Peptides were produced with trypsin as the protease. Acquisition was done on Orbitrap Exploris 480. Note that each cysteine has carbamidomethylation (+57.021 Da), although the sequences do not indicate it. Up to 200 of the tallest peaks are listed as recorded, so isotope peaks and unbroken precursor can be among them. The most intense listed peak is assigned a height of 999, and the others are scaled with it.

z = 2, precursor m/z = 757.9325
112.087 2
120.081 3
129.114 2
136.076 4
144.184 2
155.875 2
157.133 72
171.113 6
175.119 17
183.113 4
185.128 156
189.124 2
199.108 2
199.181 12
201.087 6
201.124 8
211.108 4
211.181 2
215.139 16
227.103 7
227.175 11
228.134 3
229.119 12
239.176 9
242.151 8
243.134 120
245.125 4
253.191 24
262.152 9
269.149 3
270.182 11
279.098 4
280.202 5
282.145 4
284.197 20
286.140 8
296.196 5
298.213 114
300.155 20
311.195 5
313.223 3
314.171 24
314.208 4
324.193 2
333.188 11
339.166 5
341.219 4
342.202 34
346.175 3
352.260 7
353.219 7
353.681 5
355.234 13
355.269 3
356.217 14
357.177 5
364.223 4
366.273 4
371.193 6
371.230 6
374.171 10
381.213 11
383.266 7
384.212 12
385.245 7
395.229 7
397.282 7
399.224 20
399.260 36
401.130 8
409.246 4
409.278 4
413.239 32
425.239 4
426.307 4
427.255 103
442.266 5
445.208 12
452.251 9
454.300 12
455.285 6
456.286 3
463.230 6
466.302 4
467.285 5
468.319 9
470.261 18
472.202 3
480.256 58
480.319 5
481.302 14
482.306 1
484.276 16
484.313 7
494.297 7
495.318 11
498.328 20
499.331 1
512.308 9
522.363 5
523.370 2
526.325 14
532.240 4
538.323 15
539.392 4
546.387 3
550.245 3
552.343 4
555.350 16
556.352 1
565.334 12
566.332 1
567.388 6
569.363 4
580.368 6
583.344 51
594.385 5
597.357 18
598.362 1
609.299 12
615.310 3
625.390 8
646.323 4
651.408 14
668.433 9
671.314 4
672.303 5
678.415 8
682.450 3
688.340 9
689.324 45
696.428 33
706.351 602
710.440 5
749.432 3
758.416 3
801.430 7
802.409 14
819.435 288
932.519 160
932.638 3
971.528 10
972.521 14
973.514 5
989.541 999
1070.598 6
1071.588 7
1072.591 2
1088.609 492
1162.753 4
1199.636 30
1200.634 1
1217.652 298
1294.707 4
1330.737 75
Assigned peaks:
  112.087 immonium R-NH3
  120.081 immonium F
  129.114 immonium R
  157.133 a2
  171.113 int GL
  175.119 y1
  185.128 b2
  199.108 int PE-CO
  199.181 int LL-CO
  201.124 int EV-CO
  211.108 int EV-H2O
  215.139 int LE-CO
  227.103 int PE
  227.175 int LL
  229.119 int EV
  243.134 int LE
  245.125 y2-NH3
  262.152 y2
  270.182 int VGL
  280.202 b3-H2O
  284.197 int GLL
  286.140 int EVG
  298.213 b3
  324.193 int LEV-H2O
  333.188 y3
  342.202 int LEV
  356.217 int LLE
  374.171 int PEF
  383.266 int VGLL
  399.224 int LEVG
  399.260 a4
  409.246 b4-H2O
  427.255 b4
  445.208 int PEFA
  455.285 int LLEV
  456.286 int LLEV isotope
  463.230 y4-NH3
  480.256 y4
  498.328 a5
  499.331 a5 isotope
  526.325 b5
  532.240 int PEFAS
  555.350 a6
  556.352 a6 isotope
  565.334 b6-H2O
  566.332 b6-H2O isotope
  583.344 b6
  609.299 y5
  668.433 a7
  678.415 b7-H2O
  688.340 y6-H2O
  689.324 y6-NH3
  696.428 b7
  706.351 y6
  801.430 y7-H2O
  802.409 y7-NH3
  819.435 y7
  932.519 y8
  971.528 y9-H2O
  972.521 y9-NH3
  989.541 y9
  1070.598 y10-H2O
  1071.588 y10-NH3
  1072.591 y10-NH3 isotope
  1088.609 y10
  1199.636 y11-H2O
  1200.634 y11-H2O isotope
  1217.652 y11
  1330.737 y12
Possible sequences:
* ALLEVGLLPEFASR - confident, 99%
Chemical formula: C70H115N17O20
Mass error: +0.0 ppm
Explained intensity: 88%
Bond coverage: 12 of 13
Observed mass: 1513.850 Da
Order not shown by the fragments: A1-L2